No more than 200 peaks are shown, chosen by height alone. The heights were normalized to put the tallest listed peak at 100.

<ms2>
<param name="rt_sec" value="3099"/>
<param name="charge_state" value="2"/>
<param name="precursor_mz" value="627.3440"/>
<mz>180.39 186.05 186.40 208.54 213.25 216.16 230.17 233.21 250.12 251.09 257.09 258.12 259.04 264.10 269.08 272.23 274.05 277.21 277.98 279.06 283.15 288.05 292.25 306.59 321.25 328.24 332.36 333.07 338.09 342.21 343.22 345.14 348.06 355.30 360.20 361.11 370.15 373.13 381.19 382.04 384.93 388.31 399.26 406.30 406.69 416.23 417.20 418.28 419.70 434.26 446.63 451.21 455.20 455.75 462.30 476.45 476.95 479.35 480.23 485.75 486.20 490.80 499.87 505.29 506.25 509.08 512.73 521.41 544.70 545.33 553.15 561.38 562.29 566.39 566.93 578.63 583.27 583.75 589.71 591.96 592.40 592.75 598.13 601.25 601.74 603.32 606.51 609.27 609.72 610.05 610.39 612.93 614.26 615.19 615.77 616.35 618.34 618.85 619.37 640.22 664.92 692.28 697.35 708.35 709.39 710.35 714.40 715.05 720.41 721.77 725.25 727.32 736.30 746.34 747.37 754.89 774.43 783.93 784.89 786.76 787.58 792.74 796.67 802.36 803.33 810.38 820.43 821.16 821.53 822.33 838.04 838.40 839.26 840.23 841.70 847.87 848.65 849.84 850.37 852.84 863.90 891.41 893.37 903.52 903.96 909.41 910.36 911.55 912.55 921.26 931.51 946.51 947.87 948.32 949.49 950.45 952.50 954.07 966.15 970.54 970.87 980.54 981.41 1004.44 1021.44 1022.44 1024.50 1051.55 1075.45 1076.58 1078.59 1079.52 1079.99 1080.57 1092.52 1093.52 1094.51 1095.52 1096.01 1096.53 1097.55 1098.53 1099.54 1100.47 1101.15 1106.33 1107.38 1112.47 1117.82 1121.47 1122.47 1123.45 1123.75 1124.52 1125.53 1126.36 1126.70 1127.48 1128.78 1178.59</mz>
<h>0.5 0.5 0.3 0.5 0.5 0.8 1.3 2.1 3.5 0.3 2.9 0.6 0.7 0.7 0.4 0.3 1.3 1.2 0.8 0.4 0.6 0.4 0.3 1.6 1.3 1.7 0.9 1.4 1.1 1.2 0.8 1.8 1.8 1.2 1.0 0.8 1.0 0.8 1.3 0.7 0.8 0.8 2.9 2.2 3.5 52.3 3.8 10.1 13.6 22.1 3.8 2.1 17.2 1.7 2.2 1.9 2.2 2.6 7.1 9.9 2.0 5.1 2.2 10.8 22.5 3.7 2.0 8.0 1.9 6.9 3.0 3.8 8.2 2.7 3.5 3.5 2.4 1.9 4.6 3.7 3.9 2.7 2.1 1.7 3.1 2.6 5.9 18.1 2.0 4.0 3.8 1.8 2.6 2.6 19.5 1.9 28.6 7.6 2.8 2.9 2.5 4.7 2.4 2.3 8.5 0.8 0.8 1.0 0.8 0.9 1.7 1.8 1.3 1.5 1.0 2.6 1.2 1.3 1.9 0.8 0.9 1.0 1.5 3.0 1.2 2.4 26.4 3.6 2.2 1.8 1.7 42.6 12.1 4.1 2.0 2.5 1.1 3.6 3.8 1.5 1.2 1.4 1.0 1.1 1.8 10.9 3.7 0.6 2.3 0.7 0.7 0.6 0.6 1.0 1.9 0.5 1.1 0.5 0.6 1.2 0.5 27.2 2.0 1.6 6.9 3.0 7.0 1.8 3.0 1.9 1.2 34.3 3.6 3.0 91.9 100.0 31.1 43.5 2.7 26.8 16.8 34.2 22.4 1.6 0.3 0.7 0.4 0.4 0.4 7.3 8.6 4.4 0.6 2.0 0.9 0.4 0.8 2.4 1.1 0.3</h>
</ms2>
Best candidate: [+304.2071]-EQFEAAVR, probability 0.99
Calculated mass: 1252.6736 Da
Share of listed intensity explained: 27%
Cleavages seen: 7 of 7
Protein: Lysine N-acyltransferase MbtK (KY5_2923, A0A291Q888)
Position in protein: 177-184
Residues whose order the peaks leave open: none
Identified fragments: 416.23 (y4), 820.43 (y7), 434.26 (b1), 562.29 (b2), 709.39 (b3), 838.40 (b4), 909.41 (b5), 980.54 (b6), 1079.52 (b7), 257.09 (y2-NH3), 399.26 (y4-NH3), 802.36 (y7-H2O), 406.30 (a1), 810.38 (a4), 618.34 (precursor-H2O^2+), 417.20 (y4 M+1), 710.35 (b3 M+1), 803.33 (y7-H2O M+1), 839.26 (b4 M+1), 910.36 (b5 M+1), 981.41 (b6 M+1)

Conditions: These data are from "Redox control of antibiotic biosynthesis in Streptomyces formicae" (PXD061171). The sample was prepared from Streptomyces formicae. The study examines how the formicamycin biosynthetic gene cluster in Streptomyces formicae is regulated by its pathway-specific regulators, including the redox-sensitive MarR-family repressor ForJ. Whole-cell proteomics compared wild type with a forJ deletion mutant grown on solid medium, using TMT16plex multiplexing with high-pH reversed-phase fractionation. Proteolysis: trypsin. Setup: Orbitrap Eclipse, CID. Low-resolution MS/MS; allow 0.5 m/z on fragment masses.